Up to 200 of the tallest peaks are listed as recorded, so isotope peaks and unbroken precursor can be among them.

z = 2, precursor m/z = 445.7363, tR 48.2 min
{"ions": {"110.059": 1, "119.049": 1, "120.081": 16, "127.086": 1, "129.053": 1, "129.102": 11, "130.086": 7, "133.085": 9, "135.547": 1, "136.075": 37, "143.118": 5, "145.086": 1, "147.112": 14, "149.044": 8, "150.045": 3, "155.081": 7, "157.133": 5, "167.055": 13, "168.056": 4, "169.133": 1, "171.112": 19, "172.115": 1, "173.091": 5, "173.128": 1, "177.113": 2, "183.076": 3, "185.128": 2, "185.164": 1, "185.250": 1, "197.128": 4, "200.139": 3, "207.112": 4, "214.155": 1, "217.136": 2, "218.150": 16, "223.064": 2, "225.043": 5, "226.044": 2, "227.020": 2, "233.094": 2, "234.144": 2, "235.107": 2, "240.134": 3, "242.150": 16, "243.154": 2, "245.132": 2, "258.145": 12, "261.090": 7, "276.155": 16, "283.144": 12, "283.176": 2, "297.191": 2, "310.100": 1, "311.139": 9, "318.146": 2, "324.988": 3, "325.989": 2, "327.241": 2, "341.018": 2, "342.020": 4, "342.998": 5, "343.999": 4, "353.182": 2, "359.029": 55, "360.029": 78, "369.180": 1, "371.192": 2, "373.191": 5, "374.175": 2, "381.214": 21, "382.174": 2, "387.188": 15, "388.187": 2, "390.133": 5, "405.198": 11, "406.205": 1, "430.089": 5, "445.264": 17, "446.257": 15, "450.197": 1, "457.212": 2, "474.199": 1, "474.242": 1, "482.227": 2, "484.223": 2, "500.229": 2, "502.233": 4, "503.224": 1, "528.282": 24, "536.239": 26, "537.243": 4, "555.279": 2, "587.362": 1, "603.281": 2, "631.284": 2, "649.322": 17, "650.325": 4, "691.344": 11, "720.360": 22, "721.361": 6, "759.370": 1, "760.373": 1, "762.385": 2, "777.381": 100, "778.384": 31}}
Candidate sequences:
#1 IGALMEEK: 98%
Theoretical neutral mass: 889.4579 Da
Mass error: +0.2 ppm
Explained intensity: 42%
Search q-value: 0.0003
Residues whose order the peaks leave open: none
Fragment assignments:
| m/z | ion |
|---|---|
| 777.381 | y7 |
| 778.384 | y7 13C |
| 536.239 | y4 |
| 720.360 | y6 |
| 171.112 | b2 |
| 649.322 | y5 |
| 276.155 | y2 |
| 242.150 | b3 |
| 387.188 | y3-18 |
| 147.112 | y1 |
| 258.145 | y2-18 |
| 405.198 | y3 |
| 129.102 | y1-18 |
| 130.086 | y1-17 |
| 721.361 | y6 13C |
| 390.133 | internal MEE |
| 143.118 | a2 |
| 373.191 | internal GALM |
| 537.243 | y4 13C |
| 650.325 | y5 13C |
| 374.175 | internal LME |
| 243.154 | b3 13C |
| 388.187 | y3-18 13C |
| 759.370 | y7-18 |
| 760.373 | y7-18 13C |
| 406.205 | y3 13C |
| 214.155 | a3 |
| 172.115 | b2 13C |

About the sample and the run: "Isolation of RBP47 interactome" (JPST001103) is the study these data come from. Sample origin: Arabidopsis thaliana. Recorded for this sample: material: leaf; extract: anti-GFP immunoprecipitate, on-bead tryptic digest. The proteins underwent trypsin digestion. Measured on LTQ Orbitrap.